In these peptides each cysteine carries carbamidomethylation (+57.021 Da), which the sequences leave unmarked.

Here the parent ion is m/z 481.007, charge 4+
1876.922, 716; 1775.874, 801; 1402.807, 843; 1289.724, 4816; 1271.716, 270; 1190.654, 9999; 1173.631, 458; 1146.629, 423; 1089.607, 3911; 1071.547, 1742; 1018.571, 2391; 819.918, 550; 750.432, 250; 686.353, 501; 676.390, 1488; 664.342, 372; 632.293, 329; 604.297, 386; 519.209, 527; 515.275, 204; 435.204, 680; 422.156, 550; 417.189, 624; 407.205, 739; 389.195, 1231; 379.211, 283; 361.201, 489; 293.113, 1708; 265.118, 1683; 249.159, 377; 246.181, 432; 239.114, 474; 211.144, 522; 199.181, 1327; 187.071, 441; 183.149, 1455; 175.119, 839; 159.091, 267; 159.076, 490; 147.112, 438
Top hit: YEEPIVTAWRPPGHIR (secure)
Chemical formula: C89H133N25O23
Monoisotopic mass: 1920.0006 Da
Bonds covered: 9 of 15
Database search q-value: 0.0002
Protein match: RNA helicase (sacy-1, Q9N5K1)
Position in protein: 146-161
Taxon: Caenorhabditis elegans
Observed mass: 1919.999 Da
Stretches of unproven order: Y1-E2, W9-R10, P11-I15
Fragment matches:
imm. W	159.091
y1+	175.119
internal PI-CO	183.149
internal PI	211.144
a2+	265.118
b2+	293.113
internal PPGH	389.195
b3+	422.156
internal TAWR	515.275
b4+	519.209
a5+	604.297
b5+	632.293
y6+	676.390
y13++	750.432
y8+	1018.571
y9+	1089.607
y10-NH3+	1173.631
y10+	1190.654
y11-H2O+	1271.716
y11+	1289.724
y12+	1402.807

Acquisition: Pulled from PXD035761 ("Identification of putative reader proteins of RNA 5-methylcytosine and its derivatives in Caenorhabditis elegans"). Organism(s): Caenorhabditis elegans. Sample conditions: material: whole worm lysate, RNA bait pulldown; time: gravid adult; medium: NGM plates with E. coli HB101. The sample was digested using trypsin. Instrument for these spectra: Q Exactive. The software merged each recognised isotope cluster into one peak at charge 1.